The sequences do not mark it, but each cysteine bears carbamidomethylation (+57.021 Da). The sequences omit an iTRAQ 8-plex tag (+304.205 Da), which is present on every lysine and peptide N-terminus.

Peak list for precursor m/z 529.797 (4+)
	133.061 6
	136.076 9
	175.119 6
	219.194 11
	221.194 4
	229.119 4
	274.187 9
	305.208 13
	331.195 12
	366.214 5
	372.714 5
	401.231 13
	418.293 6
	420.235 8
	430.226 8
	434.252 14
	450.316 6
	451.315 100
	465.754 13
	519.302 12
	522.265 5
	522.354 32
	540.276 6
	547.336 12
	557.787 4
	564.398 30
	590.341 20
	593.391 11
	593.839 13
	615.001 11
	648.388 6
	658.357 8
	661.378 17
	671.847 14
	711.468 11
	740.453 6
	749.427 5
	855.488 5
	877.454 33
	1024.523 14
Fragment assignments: y1 = 175.119, y2 = 274.187, b3 2+ = 331.195, y6 2+ = 401.231, y7 2+ = 465.754, b8 2+ = 593.839, b13 3+ = 615.001, b9 2+ = 658.357, y11 2+ = 671.847
Shortlist:
#1 RAELPTVDELREEVR (probable)
PTMs: only the fixed ones | Molecular formula: C83[13C]7H154N27[15N]O30 | Monoisotopic mass: 2115.1591 Da | Bonds covered: 6 of 14 | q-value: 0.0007 | From protein: Myosin 29 (C6JVY2) | Protein's organism: Phaeodactylum tricornutum | Neutral mass: 2115.159 Da | Order not shown by the fragments: R1-E3, P5-D8, L10-E13

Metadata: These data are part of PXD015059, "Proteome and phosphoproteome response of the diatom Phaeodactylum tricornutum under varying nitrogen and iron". The sample under study is from Phaeodactylum tricornutum. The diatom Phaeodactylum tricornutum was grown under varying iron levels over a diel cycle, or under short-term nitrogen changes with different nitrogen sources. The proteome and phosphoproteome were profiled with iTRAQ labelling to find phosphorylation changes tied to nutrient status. Recorded for this sample: material: cells. The proteins were cleaved with trypsin. The data come from LTQ Orbitrap Velos.